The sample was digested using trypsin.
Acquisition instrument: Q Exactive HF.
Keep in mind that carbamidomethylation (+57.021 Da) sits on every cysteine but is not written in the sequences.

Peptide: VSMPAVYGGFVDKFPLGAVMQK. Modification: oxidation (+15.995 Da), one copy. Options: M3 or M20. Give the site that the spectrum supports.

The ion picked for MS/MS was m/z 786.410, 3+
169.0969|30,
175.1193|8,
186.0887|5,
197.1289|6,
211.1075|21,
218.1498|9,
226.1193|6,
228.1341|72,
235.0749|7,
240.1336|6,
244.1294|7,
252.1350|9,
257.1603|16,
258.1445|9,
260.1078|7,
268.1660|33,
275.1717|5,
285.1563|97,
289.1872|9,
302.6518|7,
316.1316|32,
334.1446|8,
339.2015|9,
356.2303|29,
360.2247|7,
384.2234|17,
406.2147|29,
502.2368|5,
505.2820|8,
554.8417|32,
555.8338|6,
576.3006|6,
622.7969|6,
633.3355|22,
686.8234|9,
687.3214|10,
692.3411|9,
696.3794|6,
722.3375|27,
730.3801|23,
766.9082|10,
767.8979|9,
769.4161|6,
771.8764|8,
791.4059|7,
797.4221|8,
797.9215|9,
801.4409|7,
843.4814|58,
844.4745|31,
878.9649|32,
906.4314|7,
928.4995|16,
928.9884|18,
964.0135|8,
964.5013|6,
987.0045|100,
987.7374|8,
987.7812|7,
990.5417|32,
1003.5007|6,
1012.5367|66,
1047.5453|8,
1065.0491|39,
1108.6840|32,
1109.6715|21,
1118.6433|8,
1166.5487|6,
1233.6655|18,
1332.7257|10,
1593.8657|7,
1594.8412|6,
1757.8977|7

Localization to M3 is in line with y8+ at 843.4814, y9+ at 990.5417 and y19++ at 1012.5367; localization to M20 is not. Modified at M3: VSM[+15.9949]PAVYGGFVDKFPLGAVMQK.

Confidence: 90%
Labelled peaks:
internal-GAV	228.1341
y19++	1012.5367
y8+	843.4814
internal-PAV	268.1660
y9+	990.5417
b3-H2O+	316.1316
y16++	878.9649
b2-H2O+	169.0969
y3+	406.2147
y6+	633.3355
y11+	1233.6655
y2-H2O+	257.1603
y17++	928.4995
y12+	1332.7257
internal-PLGA	339.2015
y15++ 13C	797.9215
y2-NH3+	258.1445
y10+	1118.6433
b3+	334.1446
y15++	797.4221
y4+	505.2820
y18++	964.0135
y15+	1593.8657
y2+	275.1717
b5+	502.2368